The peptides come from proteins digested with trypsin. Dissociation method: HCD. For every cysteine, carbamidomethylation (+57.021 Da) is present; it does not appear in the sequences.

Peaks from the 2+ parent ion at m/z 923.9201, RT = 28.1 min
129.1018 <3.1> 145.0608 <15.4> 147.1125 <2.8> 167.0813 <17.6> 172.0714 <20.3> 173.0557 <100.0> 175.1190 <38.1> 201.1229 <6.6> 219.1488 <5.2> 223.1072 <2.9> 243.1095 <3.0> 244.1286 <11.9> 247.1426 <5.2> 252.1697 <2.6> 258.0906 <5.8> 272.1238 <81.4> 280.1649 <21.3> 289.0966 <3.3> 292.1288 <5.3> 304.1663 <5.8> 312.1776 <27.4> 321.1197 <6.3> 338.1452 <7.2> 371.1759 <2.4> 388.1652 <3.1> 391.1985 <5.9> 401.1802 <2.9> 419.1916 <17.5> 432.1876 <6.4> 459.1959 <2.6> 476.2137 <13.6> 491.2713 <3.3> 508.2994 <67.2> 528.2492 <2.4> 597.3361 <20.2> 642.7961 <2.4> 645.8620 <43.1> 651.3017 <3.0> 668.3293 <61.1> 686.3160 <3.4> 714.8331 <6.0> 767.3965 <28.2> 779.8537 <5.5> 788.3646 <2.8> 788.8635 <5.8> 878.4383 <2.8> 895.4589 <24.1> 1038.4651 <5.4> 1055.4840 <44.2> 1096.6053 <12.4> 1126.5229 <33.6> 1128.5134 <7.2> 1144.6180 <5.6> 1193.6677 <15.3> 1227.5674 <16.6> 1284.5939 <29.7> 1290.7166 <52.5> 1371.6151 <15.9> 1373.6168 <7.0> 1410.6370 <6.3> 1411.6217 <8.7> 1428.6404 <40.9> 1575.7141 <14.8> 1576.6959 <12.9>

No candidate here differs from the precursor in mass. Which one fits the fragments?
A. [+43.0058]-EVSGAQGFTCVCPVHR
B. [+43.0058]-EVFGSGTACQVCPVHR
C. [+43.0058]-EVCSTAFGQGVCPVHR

It's B: [+43.0058]-EVFGSGTACQVCPVHR.

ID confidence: 0.99
Ions assigned:
173.0557,b1
272.1238,b2
508.2994,y4
668.3293,y5
1055.4840,y8
1428.6404,y13
175.1190,y1
1126.5229,y9
1284.5939,y11
767.3965,y6
312.1776,y2
895.4589,y7
419.1916,b3
1227.5674,y10
1371.6151,y12
145.0608,a1
1575.7141,y14
476.2137,b4
244.1286,a2
1411.6217,y13-NH3
1410.6370,y13-H2O
714.8331,y13 2+
391.1985,a3
258.0906,internal CP
304.1663,internal VFG
779.8537,y14-NH3 2+
1038.4651,y8-NH3
292.1288,internal FGS
247.1426,internal VF
219.1488,internal VF-CO
686.3160,y12 2+
491.2713,y4-NH3
289.0966,internal CQ
388.1652,internal CQV
651.3017,y5-NH3
401.1802,b3-H2O
788.3646,y14 2+
528.2492,y8 2+
642.7961,y11 2+